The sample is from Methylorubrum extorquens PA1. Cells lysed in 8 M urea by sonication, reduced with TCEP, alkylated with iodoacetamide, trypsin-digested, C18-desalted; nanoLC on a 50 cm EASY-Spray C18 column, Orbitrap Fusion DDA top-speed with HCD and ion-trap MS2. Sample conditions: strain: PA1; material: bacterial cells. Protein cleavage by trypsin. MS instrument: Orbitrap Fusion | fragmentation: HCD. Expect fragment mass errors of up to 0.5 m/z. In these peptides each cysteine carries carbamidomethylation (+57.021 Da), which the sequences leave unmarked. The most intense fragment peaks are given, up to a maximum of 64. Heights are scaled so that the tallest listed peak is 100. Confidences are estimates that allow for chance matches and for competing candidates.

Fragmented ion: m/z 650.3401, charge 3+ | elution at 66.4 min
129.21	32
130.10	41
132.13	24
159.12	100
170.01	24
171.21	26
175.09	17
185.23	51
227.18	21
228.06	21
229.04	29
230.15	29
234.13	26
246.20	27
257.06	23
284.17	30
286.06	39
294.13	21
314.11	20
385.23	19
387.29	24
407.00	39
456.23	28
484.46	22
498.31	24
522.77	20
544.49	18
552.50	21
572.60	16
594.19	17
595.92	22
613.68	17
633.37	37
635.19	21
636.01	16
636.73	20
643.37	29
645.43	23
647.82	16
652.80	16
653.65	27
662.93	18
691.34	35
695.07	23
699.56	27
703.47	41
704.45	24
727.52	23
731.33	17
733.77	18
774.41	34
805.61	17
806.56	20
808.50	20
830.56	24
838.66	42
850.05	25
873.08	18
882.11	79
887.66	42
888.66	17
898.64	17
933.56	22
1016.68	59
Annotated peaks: y2 +M[Oxidation]K (294.13), y3 +I (407.00), y5 +LL (633.37), y8 +GQD (933.56), y11^2+ +KID (645.43), y12^2+ +V (695.07), y15^2+ +GTE (838.66), y16^2+ +S (882.11), b9 (1016.68), y1-18 (129.21), y6-17 (731.33), Imm-W (159.12)
Ranked matches:
1) WSGTEVKIDGQDLLIM[Oxidation]K (0.99)
Modified residues: oxidation on M16; Molecular formula: C86H141N21O28S; Calculated monoisotopic mass: 1947.9976 Da; Precursor mass error: +0.5 ppm; Backbone bonds with an ion: 8 of 16; Neutral mass: 1947.998 Da; Order not fixed by the main ion series: G3-E5, K7-D9, G10-D12, M16-K17